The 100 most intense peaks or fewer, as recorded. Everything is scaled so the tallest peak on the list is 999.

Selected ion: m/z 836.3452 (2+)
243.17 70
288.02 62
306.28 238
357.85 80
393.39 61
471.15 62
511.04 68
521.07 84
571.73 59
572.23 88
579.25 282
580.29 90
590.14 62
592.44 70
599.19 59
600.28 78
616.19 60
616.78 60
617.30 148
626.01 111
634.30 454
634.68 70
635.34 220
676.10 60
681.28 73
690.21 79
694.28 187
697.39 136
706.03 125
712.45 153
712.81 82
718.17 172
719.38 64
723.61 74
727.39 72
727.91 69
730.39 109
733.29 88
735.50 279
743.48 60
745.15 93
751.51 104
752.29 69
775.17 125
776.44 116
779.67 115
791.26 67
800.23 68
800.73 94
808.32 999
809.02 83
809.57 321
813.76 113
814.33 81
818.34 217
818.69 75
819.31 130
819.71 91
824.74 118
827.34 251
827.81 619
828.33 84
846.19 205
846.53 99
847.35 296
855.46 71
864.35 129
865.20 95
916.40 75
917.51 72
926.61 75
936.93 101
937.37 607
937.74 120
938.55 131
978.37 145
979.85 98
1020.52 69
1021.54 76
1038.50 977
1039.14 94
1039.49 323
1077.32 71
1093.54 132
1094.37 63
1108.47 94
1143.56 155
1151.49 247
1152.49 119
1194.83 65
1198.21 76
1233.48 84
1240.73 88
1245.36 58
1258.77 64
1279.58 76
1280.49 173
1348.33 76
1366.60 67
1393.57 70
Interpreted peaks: 306.28 y2, 521.07 b4, 579.25 y5, 580.29 y5 isotope, 616.19 b5-H2O, 617.30 b5-NH3, 634.30 b5, 694.28 y6, 697.39 y13++, 733.29 y7-H2O, 791.26 y8-NH3, 808.32 y8, 827.81 prec-H2O++, 847.35 b7-NH3, 864.35 b7, 937.37 y9, 978.37 b9, 1020.52 y10-H2O, 1038.50 y10, 1093.54 b10, 1094.37 b10 isotope, 1151.49 y11, 1152.49 y11 isotope, 1233.48 b12-H2O, 1279.58 y12, 1366.60 b13, 1393.57 y13
Sequence: DYNQLTEGGDTGDMR
Reliability: 0.99
Other possibilities: n/a
Modified residues: none
Precursor mass error: -5.0 ppm
Share of listed intensity explained: 46%
Bond coverage: 9 of 14
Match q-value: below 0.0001
Protein: PH domain-containing protein (AB1Y20_004826, A0AB34IZV7)
Protein positions: 1009-1023
Protein's organism: Prymnesium parvum

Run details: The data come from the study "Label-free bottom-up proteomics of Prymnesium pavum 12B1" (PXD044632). The sample under study is from Prymnesium parvum. The sample: strain: 12B1; material: lyophilized cell pellet; extract: tryptic peptides (urea/SDS lysate). Digestion enzyme: trypsin. Acquisition details: instrument Orbitrap Fusion, fragmentation CID. Fragment tolerance: 0.5 m/z.